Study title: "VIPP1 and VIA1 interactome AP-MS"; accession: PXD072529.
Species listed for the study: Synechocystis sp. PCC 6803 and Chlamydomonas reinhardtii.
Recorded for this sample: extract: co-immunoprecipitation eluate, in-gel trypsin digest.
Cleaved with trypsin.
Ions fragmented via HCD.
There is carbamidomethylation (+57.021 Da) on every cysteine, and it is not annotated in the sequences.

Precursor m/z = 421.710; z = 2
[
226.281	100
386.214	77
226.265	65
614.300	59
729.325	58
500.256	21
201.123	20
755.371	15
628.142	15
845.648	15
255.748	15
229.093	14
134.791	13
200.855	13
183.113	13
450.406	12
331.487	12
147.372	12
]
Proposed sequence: LDNNPNR (firm)
Mods: none
Elemental formula: C33H55N13O13
Theoretical neutral mass: 841.4042 Da
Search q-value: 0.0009
Precursor neutral mass: 841.405 Da
What each peak is:
* 201.12 = a2
* 229.09 = int. NN
* 386.21 = y3
* 500.26 = y4
* 614.30 = y5
* 729.33 = y6